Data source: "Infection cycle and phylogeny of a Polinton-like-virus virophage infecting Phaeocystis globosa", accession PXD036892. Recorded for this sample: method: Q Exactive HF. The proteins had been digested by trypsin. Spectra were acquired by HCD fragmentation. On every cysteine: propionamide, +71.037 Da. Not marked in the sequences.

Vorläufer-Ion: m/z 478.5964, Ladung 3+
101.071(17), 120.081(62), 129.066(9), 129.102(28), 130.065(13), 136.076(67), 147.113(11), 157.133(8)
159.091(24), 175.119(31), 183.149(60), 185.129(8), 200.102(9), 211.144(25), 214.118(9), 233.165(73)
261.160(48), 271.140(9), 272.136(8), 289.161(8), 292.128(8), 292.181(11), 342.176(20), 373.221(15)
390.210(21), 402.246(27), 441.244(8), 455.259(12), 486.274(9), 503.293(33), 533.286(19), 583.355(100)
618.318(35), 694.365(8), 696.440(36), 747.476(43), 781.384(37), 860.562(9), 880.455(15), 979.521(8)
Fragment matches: y1 +R 175.119, y2 +N 289.161, y3 +T 390.210, y4 +I 503.293, y5 +D 618.318, y6 +Y 781.384, y7 +V 880.455, y8 +V 979.521, b2 +GA 129.066, b3 +A 200.102, b4 +A 271.140, b5 +A 342.176, b6 +I 455.259, y2-NH3 272.136, a2 101.071, internal AAA 214.118, imm(Y) 136.076
ID: GAAAAIVVYDITNR
Posterior probability: 99%
Mods: none | Intensity explained: 35% | Bonds covered: 12 of 13 | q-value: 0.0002 | Precursor neutral mass: 1432.767 Da | Order not shown by the fragments: G1-A2